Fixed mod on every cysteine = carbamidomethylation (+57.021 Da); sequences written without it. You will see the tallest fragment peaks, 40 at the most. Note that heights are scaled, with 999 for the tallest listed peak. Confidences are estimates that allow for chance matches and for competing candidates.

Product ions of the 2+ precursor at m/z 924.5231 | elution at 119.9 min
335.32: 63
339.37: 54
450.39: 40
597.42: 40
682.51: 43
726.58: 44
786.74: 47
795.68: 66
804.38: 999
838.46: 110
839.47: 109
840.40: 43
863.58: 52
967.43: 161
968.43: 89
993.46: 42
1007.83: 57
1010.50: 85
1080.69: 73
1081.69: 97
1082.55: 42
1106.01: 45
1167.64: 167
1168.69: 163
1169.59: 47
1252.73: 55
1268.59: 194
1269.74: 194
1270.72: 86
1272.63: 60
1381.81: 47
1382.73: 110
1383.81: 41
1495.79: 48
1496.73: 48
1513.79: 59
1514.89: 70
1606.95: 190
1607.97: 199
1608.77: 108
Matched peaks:
mz,ion
335.32,y3 +SPK(+4.03)
597.42,y5 +YV
838.46,y7 +LQ
967.43,y8 +E
1080.69,y9 +L
1167.64,y10 +S
1268.59,y11 +T
1381.81,y12 +L
1606.95,y14 +PQ
804.38,y14^2
339.37,b3 +QLP
1010.50,b9
1513.79,b13
682.51,y12-18^2
450.39,b4-17
863.58,b8-18
993.46,b9-17
1495.79,b13-18
1496.73,b13-17
968.43,y8 M+1
1269.74,y11 M+1
1607.97,y14 M+1
Proposed sequence: QLPQLTSLELQYVSPK(+4.03)
Chance of being right: 0.99
Modified residues: a SILAC label on K16
Chemical formula: C84H134[2H]4N20O26
Mass error: -1.4 ppm
Bonds covered: 10 of 15
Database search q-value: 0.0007
Source protein: Serine/threonine-protein kinase mTOR (MTOR, P42345)
Residues: 2114-2129
Protein's organism: Homo sapiens
Neutral mass: 1847.032 Da

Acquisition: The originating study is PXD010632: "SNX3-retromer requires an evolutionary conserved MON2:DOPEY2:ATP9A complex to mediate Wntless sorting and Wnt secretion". Sample source (organism): Homo sapiens. Experimental condition: strain: RPE-1; material: cell lysate; extract: GFP nanotrap immunoprecipitation; silac channels: GFP (light), GFP-SNX3 (medium), GFP-SNX12 (heavy). Digestion: trypsin. The instrument in this experiment was LTQ Orbitrap Velos; ions were fragmented by CID. MS2 resolution: low (0.5 m/z tolerance).